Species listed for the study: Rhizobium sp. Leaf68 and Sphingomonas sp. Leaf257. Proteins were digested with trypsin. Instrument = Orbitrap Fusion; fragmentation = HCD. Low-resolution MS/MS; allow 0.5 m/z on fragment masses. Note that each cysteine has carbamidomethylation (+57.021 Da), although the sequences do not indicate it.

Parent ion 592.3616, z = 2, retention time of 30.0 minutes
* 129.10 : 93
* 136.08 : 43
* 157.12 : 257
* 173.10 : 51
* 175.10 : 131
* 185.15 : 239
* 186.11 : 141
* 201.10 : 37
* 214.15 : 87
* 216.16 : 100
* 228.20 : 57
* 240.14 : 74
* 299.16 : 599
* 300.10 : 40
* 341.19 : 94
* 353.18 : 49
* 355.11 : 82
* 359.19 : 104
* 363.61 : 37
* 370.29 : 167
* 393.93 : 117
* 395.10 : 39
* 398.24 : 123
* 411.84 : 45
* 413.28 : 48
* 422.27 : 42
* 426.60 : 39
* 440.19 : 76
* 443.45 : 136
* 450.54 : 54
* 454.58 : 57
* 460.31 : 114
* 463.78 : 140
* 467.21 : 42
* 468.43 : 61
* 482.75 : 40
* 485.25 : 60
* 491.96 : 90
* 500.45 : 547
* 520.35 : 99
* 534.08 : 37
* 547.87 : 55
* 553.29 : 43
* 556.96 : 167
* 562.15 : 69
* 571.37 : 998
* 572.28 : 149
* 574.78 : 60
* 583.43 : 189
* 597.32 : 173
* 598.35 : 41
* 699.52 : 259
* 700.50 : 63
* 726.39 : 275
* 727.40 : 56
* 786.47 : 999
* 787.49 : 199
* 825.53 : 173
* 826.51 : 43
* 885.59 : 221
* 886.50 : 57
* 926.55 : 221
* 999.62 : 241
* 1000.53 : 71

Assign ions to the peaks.
y7 786.47 | y5 571.37 | b3 299.16 | y9++ 500.45 | y6 699.52 | a2 or y1-H2O 157.12 | y9 999.62 | b2 185.15 | y8 885.59 | y7 iso1 787.49 | precursor-H2O++ 583.43 | a4 370.29 | y10++ 556.96 | y5 iso1 572.28 | y8++ 443.45 | y1 175.10 | b4 398.24 | y7++ 393.93 | y9 iso1 1000.53 | y6 iso1 700.50 | b5 485.25 | y8 iso1 886.50 | y5-H2O 553.29 | b5-H2O 467.21

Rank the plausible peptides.
ALNVSKPVVTR
Estimated confidence: high, 99%
Next best: none found